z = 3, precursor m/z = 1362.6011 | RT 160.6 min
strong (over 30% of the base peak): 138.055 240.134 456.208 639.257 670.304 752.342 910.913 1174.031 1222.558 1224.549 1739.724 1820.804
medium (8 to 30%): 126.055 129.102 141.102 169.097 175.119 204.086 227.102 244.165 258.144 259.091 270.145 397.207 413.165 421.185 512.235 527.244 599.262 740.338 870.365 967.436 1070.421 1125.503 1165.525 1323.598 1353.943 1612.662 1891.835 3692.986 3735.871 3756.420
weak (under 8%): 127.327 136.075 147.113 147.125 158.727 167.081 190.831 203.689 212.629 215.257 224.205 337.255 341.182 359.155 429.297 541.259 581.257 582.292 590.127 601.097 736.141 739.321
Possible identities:
1. KEPDAEPAEGEEEEAQPAATDAPN[Deamidated]GDLTPEMILSMMDR [90%]
Calculated mass: 4084.7711 Da | Precursor mass error: +2.5 ppm | Bond coverage: 14 of 37 | Protein match: Transcriptional repressor CTCF (CTCF, P49711) | Residues: 690-727 | Taxon: Homo sapiens | Measured neutral mass: 4084.781 Da
Annotation: y10 (1222.558), b6 (670.304), b16 (1739.724), y22²⁺ (1174.031), b2-H2O (240.134), y5 (639.257), internal PAATD (456.208), y16²⁺ (910.913), y6 (752.342), y16 (1820.804), internal PAATDA (527.244), y9 (1125.503), b9 (967.436), y3 (421.185), y11 (1323.598), y1 (175.119), b16²⁺ (870.365), b3-H2O²⁺ (169.097), b2 (258.144), internal PN[Deamidated]GDLT (599.262), y22-NH3²⁺ (1165.525), internal EE (259.091), b4-NH3²⁺ (227.102), y17 (1891.835), internal EPDA (413.165), internal PAAT (341.182), b5 (541.259), internal PDAEPA (581.257), internal AATD (359.155)

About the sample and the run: Derived from Homo sapiens. Sample details: method: strong cation exchange fractionation; extract: strong cation exchange peptide fraction; fraction: SCX fraction 3. Enzyme: trypsin. Ions fragmented via HCD.